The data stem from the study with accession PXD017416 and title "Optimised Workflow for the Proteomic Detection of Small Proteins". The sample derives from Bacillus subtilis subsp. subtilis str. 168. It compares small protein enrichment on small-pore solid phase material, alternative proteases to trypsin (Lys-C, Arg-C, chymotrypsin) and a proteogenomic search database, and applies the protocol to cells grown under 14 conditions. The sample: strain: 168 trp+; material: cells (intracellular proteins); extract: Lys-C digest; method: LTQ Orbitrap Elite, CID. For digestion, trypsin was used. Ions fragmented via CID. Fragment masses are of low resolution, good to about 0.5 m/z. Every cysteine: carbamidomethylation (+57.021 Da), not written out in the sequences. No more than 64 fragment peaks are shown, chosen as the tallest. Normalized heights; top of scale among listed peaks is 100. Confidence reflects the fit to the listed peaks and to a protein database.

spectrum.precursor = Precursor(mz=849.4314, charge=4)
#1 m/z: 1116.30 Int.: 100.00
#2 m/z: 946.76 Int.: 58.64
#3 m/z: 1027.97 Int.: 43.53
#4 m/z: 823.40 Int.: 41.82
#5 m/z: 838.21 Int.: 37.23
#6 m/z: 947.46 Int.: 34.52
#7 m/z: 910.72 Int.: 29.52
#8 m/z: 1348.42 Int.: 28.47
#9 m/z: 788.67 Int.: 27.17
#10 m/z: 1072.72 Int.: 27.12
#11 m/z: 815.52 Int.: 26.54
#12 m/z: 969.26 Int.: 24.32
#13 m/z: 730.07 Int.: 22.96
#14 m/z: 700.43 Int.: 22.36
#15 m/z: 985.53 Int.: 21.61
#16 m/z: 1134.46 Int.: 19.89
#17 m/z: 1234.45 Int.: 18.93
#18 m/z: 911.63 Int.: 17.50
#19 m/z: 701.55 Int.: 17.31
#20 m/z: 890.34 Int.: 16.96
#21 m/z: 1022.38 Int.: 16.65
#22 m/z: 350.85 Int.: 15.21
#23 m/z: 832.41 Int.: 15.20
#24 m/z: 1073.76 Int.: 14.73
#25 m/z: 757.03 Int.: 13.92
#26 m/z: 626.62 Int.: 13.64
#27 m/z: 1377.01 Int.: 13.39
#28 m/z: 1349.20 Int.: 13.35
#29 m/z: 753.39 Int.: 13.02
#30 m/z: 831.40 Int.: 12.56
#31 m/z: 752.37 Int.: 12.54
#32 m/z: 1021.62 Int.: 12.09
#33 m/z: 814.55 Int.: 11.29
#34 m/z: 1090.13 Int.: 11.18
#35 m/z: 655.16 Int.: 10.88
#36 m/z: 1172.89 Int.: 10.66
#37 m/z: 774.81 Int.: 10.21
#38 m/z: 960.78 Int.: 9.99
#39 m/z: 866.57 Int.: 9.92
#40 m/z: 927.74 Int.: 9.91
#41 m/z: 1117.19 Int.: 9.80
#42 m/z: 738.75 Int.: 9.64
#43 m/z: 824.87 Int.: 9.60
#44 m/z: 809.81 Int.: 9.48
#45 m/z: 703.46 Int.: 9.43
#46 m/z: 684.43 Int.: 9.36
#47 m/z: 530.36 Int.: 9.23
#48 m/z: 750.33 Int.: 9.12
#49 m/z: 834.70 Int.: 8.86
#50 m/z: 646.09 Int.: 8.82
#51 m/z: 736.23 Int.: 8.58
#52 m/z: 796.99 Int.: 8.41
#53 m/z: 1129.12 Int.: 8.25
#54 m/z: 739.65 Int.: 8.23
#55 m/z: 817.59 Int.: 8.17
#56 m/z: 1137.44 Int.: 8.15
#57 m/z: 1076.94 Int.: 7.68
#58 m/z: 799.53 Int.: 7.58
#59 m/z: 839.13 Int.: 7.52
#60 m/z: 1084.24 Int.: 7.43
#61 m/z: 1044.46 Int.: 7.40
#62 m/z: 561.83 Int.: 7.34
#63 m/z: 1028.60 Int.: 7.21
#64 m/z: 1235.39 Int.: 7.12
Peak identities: 350.85 = y6^2, 530.36 = y4, 561.83 = b11^2, 626.62 = b12^2, 655.16 = b13^2, 700.43 = y6, 703.46 = b14^2, 730.07 = y13^2 or b15-H2O^2, 788.67 = b16^2, 799.53 = b23^3, 815.52 = y7, 823.40 = b24^3, 838.21 = b17^2, 910.72 = y16^2, 927.74 = y25^3, 946.76 = y26^3, 969.26 = b19^2, 985.53 = b10, 1027.97 = y28^3, 1044.46 = y19^2, 1072.72 = y20^2, 1076.94 = b21^2, 1134.46 = b22^2, 1137.44 = y21^2, 1234.45 = b24^2 or b12-NH3, 1348.42 = b26^2, 1377.01 = b27^2
First choice: TGGVQN[Deamidated]GITRHEGPAVVFDSQDEALDGIINRK, probability 0.75; or TGGVQ[Deamidated]NGITRHEGPAVVFDSQDEALDGIINRK, probability 0.10
Organism: Bacillus subtilis